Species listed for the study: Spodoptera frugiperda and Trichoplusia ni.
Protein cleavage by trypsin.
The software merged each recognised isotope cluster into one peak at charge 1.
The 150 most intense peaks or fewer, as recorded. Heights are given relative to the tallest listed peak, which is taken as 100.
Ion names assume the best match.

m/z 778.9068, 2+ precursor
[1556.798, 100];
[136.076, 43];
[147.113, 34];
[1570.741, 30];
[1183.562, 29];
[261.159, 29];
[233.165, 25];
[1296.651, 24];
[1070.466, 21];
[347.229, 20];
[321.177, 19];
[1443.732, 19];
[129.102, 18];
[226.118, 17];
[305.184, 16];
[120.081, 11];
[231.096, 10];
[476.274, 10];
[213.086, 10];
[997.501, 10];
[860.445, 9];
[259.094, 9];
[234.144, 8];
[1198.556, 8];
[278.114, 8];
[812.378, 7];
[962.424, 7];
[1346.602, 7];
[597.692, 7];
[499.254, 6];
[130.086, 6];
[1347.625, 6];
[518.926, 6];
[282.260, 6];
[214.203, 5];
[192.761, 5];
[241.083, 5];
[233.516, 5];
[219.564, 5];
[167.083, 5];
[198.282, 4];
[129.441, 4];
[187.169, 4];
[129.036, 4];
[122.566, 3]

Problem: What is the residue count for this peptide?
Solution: 14 residues long.

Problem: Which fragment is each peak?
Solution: 147.113: y1; 305.184: y3; 860.445: y8; 997.501: y9; 499.254: y9++; 1183.562: y11; 1296.651: y12; 1443.732: y13; 261.159: b2; 129.102: y1-H2O; 130.086: y1-NH3; 233.165: a2; 1556.798: parent; 120.081: immonium F

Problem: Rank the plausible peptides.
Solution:
1. IFLGEHANEQIGTK, 0.99

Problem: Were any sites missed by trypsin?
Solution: Zero missed sites.

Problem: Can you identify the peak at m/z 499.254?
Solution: m/z 499.254 is y9++: the last 9 residues (HANEQIGTK), charge 2+.